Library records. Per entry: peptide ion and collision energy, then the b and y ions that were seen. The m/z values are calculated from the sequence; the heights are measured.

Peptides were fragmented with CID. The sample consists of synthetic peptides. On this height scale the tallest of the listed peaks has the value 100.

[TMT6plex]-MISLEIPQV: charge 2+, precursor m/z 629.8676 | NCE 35
(916.538,100) "b6"
(803.453,5) "b5"
(585.324,1) "y5"
(456.282,4) "y4"
(343.198,65) "y3"

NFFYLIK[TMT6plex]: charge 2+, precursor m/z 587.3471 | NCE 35
(912.576,30) "y5"
(798.419,56) "b6"
(765.507,47) "y4"
(685.334,55) "b5"
(602.444,50) "y3"
(572.250,46) "b4"
(530.326,8) "y6++"
(489.360,84) "y2"
(456.791,15) "y5++"
(409.187,38) "b3"
(376.276,100) "y1"
(262.119,12) "b2"

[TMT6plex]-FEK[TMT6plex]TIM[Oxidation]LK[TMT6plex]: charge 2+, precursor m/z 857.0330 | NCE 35
(1337.790,48) "b7"
(1336.827,9) "y7"
(1224.706,16) "b6"
(1207.785,21) "y6"
(1077.671,49) "b5"
(964.587,13) "b4"
(863.539,18) "b3"
(850.527,9) "y5"
(749.479,10) "y4"
(669.399,4) "b7++"
(668.917,28) "y7++"
(636.395,23) "y3"
(612.857,7) "b6++"
(604.396,57) "y6++"
(539.339,2) "b5++"
(506.281,29) "b2"
(489.360,25) "y2"
(425.767,2) "y5++"
(377.239,23) "b1"
(376.276,100) "y1"
(375.243,20) "y4++"

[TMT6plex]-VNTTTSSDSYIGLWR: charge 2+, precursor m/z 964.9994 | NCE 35
(1754.880,5) "b14"
(1600.760,24) "y14"
(1568.801,7) "b13"
(1486.717,8) "y13"
(1455.716,6) "b12"
(1398.695,11) "b11"
(1385.670,11) "y12"
(1285.611,16) "b10"
(1284.622,15) "y11"
(1183.574,13) "y10"
(1122.548,7) "b9"
(1096.542,8) "y9"
(1035.516,68) "b8"
(1009.510,5) "y8"
(920.489,6) "b7"
(894.483,100) "y7"
(833.457,6) "b6"
(807.451,4) "y6"
(746.425,9) "b5"
(645.377,10) "b4"
(644.388,5) "y5"
(544.329,8) "b3"
(531.304,7) "y4"
(443.282,9) "b2"
(361.198,2) "y2"
(329.239,7) "b1"

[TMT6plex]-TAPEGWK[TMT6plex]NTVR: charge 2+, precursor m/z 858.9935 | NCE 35
(1542.868,22) "b10"
(1443.800,4) "b9"
(1386.769,30) "y10"
(1342.752,5) "b8"
(1315.732,100) "y9"
(1228.709,8) "b7"
(1218.679,4) "y8"
(1089.637,59) "y7"
(1032.615,5) "y6"
(871.451,5) "b6"
(846.536,4) "y5"
(771.938,20) "b10++"
(722.403,4) "b9++"
(693.888,30) "y10++"
(685.372,6) "b5"
(671.880,4) "b8++"
(658.370,32) "y9++"
(628.350,50) "b4"
(614.858,2) "b7++"
(609.843,1) "y8++"
(545.322,27) "y7++"
(489.278,10) "y4"
(402.255,40) "b2"
(375.235,6) "y3"
(331.218,27) "b1"
(274.187,3) "y2"

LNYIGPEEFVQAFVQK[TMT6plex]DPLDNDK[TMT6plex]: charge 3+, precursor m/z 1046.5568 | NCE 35
(1607.810,2) "b14"
(1508.742,2) "b13"
(1455.768,6) "y21++"
(1402.794,2) "y8"
(1381.697,3) "b22++"
(1374.236,18) "y20++"
(1361.674,2) "b12"
(1324.184,1) "b21++"
(1317.694,100) "y19++"
(1290.636,28) "b11"
(1289.184,46) "y18++"
(1267.162,2) "b20++"
(1240.657,2) "y17++"
(1209.649,1) "b19++"
(1162.578,2) "b10"
(1153.107,1) "b18++"
(1111.615,12) "y15++"
(1104.581,15) "b17++"
(1063.510,1) "b9"
(1038.080,6) "y14++"
(988.546,15) "y13++"
(930.509,28) "y6"
(924.517,13) "y12++"
(916.441,15) "b8"
(888.998,15) "y11++"
(833.457,2) "y5"
(815.464,8) "y10++"
(787.398,3) "b7"
(765.930,6) "y9++"
(720.373,2) "y4"
(701.901,8) "y8++"
(605.346,9) "y3"
(561.303,3) "b5"
(523.272,1) "y7++"
(504.282,4) "b4"
(491.303,2) "y2"
(465.758,2) "y6++"
(391.198,7) "b3"
(376.276,7) "y1"

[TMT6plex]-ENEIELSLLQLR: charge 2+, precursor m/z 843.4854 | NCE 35
(1511.852,18) "b11"
(1398.768,21) "b10"
(1327.758,50) "y11"
(1270.709,26) "b9"
(1213.715,21) "y10"
(1157.625,24) "b8"
(1084.672,58) "y9"
(1044.541,28) "b7"
(971.588,51) "y8"
(957.509,35) "b6"
(844.425,3) "b5"
(729.462,30) "y6"
(715.382,62) "b4"
(642.430,12) "y5"
(602.298,100) "b3"
(529.346,13) "y4"
(473.256,21) "b2"
(416.262,6) "y3"
(359.213,25) "b1"
(288.203,2) "y2"

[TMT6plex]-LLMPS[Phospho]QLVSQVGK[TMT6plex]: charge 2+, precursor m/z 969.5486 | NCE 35
(1595.843,4) "y12"
(1562.822,4) "b12"
(1505.800,4) "b11"
(1482.759,8) "y11"
(1406.732,2) "b10"
(1351.718,35) "y10"
(1278.673,2) "b9"
(1254.666,51) "y9"
(1191.641,12) "b8"
(1092.573,4) "b7"
(1087.667,21) "y8"
(979.489,1) "b6"
(959.609,6) "y7"
(851.430,9) "b5"
(846.525,16) "y6"
(798.425,4) "y12++"
(747.456,28) "y5"
(684.432,1) "b4"
(676.363,4) "y10++"
(660.424,12) "y4"
(627.836,8) "y9++"
(587.379,100) "b3"
(544.337,1) "y8++"
(532.366,8) "y3"
(456.338,50) "b2"
(433.297,16) "y2"
(376.276,13) "y1"
(343.254,19) "b1"

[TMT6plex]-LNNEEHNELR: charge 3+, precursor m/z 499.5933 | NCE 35
(966.484,1) "b6"
(926.433,1) "y7"
(829.425,61) "b5"
(797.390,20) "y6"
(700.383,76) "b4"
(668.347,69) "y5"
(661.831,18) "b9++"
(605.289,42) "b8++"
(577.763,3) "y9++"
(571.340,38) "b3"
(540.767,30) "b7++"
(531.289,100) "y4"
(520.741,3) "y8++"
(483.746,45) "b6++"
(463.720,7) "y7++"
(457.297,20) "b2"
(417.246,25) "y3"
(399.199,29) "y6++"
(343.254,14) "b1"
(334.677,59) "y5++"
(288.203,33) "y2"
(175.119,13) "y1"

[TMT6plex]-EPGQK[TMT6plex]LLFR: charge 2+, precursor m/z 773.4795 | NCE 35
(1371.840,9) "b8"
(1224.772,3) "b7"
(1187.746,49) "y8"
(1111.688,2) "b6"
(1090.693,2) "y7"
(1033.672,1) "y6"
(998.604,2) "b5"
(905.613,2) "y5"
(686.424,6) "b8++"
(641.346,3) "b4"
(612.889,7) "b7++"
(594.377,100) "y8++"
(556.347,3) "b6++"
(548.355,3) "y4"
(517.340,2) "y6++"
(513.287,2) "b3"
(499.805,1) "b5++"
(435.271,2) "y3"
(359.213,21) "b1"

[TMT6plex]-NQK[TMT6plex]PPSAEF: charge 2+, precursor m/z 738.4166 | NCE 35
(1132.620,4) "y8"
(1004.561,8) "y7"
(926.582,2) "b4"
(829.530,49) "b3"
(655.877,100) "b8++"
(647.304,63) "y6"
(591.356,33) "b7++"
(555.837,23) "b6++"
(550.251,3) "y5"
(472.272,7) "b2"
(463.795,5) "b4++"
(344.213,6) "b1"

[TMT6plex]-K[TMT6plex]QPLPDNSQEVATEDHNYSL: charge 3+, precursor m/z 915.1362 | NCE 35
(1818.778,7) "y16"
(1606.698,10) "y14"
(1277.564,5) "y11"
(1181.606,2) "b17++"
(1148.522,10) "y10"
(1137.703,7) "b6"
(1124.584,22) "b16++"
(1056.055,63) "b15++"
(1049.453,20) "y9"
(1014.961,2) "y18++"
(998.541,41) "b14++"
(978.416,12) "y8"
(934.020,17) "b13++"
(925.624,32) "b4"
(883.496,29) "b12++"
(877.369,10) "y7"
(861.366,2) "y15++"
(847.978,93) "b11++"
(798.443,95) "b10++"
(748.326,10) "y6"
(733.922,27) "b9++"
(715.487,17) "b2"
(669.893,12) "b8++"
(633.299,12) "y5"
(626.377,10) "b7++"
(587.428,10) "b1"
(569.355,100) "b6++"
(463.315,27) "b4++"
(406.773,5) "b3++"
(358.247,12) "b2++"

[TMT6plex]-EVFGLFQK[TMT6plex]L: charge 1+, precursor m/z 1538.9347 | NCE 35
(1407.840,56) "b8"
(1180.729,65) "y8"
(1081.661,50) "y7"
(1050.582,100) "b7"
(934.592,73) "y6"
(922.524,58) "b6"
(877.571,21) "y5"
(775.455,90) "b5"
(764.487,69) "y4"
(662.371,63) "b4"
(617.418,29) "y3"
(605.350,38) "b3"
(489.360,42) "y2"
(458.281,19) "b2"

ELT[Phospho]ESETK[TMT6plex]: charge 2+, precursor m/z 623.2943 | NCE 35
(1003.455,6) "y6"
(870.313,7) "b7"
(822.441,8) "y5"
(769.265,10) "b6"
(693.398,66) "y4"
(640.223,7) "b5"
(606.366,93) "y3"
(553.191,13) "b4"
(502.231,7) "y6++"
(477.323,100) "y2"
(424.148,5) "b3"
(411.724,15) "y5++"
(376.276,65) "y1"
(347.203,2) "y4++"
(243.134,3) "b2"